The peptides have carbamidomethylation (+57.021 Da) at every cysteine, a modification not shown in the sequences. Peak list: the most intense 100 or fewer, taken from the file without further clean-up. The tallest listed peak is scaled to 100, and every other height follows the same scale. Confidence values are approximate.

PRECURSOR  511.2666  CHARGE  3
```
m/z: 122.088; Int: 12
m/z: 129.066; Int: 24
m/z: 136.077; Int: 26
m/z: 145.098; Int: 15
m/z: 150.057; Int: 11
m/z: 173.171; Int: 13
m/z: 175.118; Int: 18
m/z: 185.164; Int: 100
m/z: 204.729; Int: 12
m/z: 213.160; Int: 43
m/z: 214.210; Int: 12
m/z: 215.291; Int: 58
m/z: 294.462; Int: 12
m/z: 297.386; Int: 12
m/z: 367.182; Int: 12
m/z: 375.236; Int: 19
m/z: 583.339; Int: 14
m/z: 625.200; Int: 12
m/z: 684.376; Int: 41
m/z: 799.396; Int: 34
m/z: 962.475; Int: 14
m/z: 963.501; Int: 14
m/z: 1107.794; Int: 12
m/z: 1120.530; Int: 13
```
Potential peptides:
1) VIAGAGTYDTAHSIR: 99%
Theoretical neutral mass: 1530.7791 Da; Error: -0.7 ppm; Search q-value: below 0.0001; Precursor neutral mass: 1530.778 Da; Stretches of unproven order: V1-I2, A3-A5, G6-T7, A11-H12, S13-I14
Peaks accounted for: 129.066: AG internal, 136.077: imm(Y), 175.118: y1, 185.164: a2, 213.160: b2, 375.236: y3, 583.339: y5, 684.376: y6, 799.396: y7, 962.475: y8, 1120.530: y10

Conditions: The sample originates from Mycobacterium tuberculosis. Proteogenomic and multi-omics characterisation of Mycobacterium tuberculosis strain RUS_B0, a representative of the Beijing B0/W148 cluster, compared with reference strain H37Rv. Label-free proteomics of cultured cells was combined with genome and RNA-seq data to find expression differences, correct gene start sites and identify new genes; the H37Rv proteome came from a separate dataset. The sample: material: cells; medium: Middlebrook 7H9 with OADC; extract: whole-cell lysate, in-gel trypsin digest. The digesting enzyme was trypsin. Instrument used: Q Exactive.